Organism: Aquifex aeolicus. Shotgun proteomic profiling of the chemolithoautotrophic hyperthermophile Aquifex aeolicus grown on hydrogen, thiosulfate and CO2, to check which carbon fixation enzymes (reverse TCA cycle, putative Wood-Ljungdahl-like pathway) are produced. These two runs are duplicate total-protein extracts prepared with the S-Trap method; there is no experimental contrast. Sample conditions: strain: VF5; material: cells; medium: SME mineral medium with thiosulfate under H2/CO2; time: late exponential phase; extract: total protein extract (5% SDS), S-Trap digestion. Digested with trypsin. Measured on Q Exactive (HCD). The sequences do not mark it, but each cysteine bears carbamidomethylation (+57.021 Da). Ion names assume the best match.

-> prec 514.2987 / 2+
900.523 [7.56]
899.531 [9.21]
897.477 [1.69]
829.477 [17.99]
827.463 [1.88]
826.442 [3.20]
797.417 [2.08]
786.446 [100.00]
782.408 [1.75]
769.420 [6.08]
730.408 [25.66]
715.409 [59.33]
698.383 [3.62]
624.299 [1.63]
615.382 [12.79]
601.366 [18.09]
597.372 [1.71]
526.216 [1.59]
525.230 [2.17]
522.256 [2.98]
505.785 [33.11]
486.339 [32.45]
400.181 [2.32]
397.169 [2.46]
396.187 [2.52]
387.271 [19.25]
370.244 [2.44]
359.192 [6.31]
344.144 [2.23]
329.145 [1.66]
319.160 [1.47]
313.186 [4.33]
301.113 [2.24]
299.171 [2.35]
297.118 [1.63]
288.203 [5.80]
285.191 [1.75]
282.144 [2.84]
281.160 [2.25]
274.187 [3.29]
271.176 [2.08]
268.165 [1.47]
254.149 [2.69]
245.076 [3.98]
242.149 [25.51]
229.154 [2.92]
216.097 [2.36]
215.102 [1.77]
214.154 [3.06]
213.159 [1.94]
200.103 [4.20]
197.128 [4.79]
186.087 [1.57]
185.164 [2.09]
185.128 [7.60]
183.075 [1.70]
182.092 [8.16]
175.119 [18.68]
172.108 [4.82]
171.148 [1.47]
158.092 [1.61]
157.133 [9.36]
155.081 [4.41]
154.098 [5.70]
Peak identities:
y1 +R	175.119
y2 +I	288.203
y3 +V	387.271
y4 +V	486.339
y5 +D	601.366
y6 +N	715.409
y7 +A	786.446
y8 +I	899.531
b3 +GAI	242.149
b4 +A	313.186
y1-NH3	158.092
y2-NH3	271.176
y3-NH3	370.244
y6-NH3	698.383
y7-NH3	769.420
b6-NH3	525.230
b7-NH3	624.299
a3	214.154
a4	285.191
p-NH3^2+	505.785
int AI-CO	157.133
int AI	185.128
int VI-CO	185.164
int AN	186.087
int VI	213.159
int DV	215.102
int AND	301.113
int NDV	329.145
int ANDV	400.181
Suggested sequence: GAIANDVVIR (high, 99%)
PTMs: none | Molecular formula: C44H78N14O14 | Theoretical neutral mass: 1026.5822 Da | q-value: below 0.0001 | Protein match: Outer membrane protein c (oprC, O66812) | Position in protein: 63-72 | Species: Aquifex aeolicus | Order not fixed by the main ion series: G1-A2
Likely also present: QAVDEVLVR (2+), giving b2 200.103, y2 274.187, b3 299.171, y5 615.382, y6 730.408, y7 829.477